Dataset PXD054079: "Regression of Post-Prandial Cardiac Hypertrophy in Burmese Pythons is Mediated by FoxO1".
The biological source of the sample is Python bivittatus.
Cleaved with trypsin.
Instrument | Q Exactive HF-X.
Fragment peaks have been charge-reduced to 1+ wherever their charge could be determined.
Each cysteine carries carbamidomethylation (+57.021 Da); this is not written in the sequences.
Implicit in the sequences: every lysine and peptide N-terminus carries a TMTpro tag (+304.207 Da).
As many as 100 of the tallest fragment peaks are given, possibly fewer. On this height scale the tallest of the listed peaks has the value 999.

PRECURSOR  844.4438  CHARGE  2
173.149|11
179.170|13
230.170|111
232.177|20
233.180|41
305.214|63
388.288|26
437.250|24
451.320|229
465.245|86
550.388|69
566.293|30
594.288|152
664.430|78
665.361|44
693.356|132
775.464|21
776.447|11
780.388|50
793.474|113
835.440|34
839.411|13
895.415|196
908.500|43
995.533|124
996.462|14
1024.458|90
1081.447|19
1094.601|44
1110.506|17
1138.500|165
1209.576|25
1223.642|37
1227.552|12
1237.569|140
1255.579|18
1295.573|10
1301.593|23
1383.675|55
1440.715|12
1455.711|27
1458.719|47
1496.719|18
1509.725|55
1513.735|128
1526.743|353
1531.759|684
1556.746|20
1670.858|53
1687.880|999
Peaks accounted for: 1687.880 parent, 451.320 y1, 895.415 b5, 1138.500 b7, 594.288 b2, 1237.569 b8, 693.356 b3, 995.533 y6, 793.474 y4, 1024.458 b6, 465.245 b1, 664.430 y3, 550.388 y2, 305.214 intact tag, 780.388 b4, 1094.601 y7, 665.361 a3, 908.500 y5, 1223.642 y8, 835.440 parent-H2O²⁺, 566.293 a2, 1209.576 a8, 437.250 a1, 775.464 y4-H2O, 1110.506 a7, 996.462 a6, 776.447 y4-NH3
Candidates:
1) CEVSDENVK - 0.99
PTMs: only the fixed ones | Molecular formula: C58[13C]14H120N14[15N]4O25S | Precursor error: -0.8 ppm | Intensity explained: 63% | Backbone bonds with an ion: 8 of 8 | Source protein: Myosin-binding protein C, cardiac-type-like (LOC103067958, A0A9F2R9T7) | Position in protein: 574-582 | Observed mass: 1686.873 Da | Order not fixed by the main ion series: none